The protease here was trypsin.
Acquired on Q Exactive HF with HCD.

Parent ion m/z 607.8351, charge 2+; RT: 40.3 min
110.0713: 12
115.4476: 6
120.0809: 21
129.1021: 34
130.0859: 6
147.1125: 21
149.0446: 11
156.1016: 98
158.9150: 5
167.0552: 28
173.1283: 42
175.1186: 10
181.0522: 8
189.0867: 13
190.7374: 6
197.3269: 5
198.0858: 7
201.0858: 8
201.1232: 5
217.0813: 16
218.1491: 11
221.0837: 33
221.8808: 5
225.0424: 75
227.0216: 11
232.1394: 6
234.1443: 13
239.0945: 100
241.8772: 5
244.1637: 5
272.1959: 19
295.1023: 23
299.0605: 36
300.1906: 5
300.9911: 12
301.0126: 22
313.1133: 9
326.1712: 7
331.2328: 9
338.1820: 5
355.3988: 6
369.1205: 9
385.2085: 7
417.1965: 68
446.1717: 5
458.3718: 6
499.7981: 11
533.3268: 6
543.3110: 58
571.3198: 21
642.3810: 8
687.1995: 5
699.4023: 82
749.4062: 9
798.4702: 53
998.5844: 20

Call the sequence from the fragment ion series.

Precursor m/z = 607.8351, charge = 2+, neutral mass = 1213.656 Da.

y ladder (C-terminus first), start = water + proton (19.018):
y1 147.1125: +128.0947 = K
y2 218.1491: +71.0366 = A
y3 331.2328: +113.0837 = L/I
y5 543.3110: +212.0782 = a gap consistent with D + P
y6 642.3810: +99.0700 = V
y7 699.4023: +57.0213 = G
y8 798.4702: +99.0679 = V
y ion 998.5844: +200.1142 = a gap consistent with L/I + S, or T + V
Delta (MH+ - last y): 216.08 = a gap consistent with C + L/I, or D + T, or E + S

Reading the b ions from the N-terminus, with a proton (1.007) as the start:
b2 217.0813: +216.0740 = a gap consistent with C + L/I, or D + T, or E + S
b ion 417.1965: +200.1152 = a gap consistent with L/I + S, or T + V

Sequence with mass gaps: (216.0740 Da)(200.1152 Da)VGV(212.0782 Da)LAK. L stands for leucine or isoleucine, which have the same mass.

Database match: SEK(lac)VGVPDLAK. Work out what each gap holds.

- SE: calculated 216.075, observed 216.0740
- K(lac): calculated 200.116, observed 200.1152
- PD: calculated 212.080, observed 212.0782
The peptide's calculated mass is 1213.655 Da.

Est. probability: 90%
Marked peaks: 147.1125 -> y1, 218.1491 -> y2, 331.2328 -> y3, 543.3110 -> y5, 642.3810 -> y6, 699.4023 -> y7, 798.4702 -> y8, 998.5844 -> y9, 499.7981 -> y9^2, 217.0813 -> b2, 417.1965 -> b3, 385.2085 -> b7^2, 129.1021 -> y1-H2O, 130.0859 -> y1-NH3, 201.1232 -> y2-NH3, 189.0867 -> a2, 326.1712 -> internal-PDL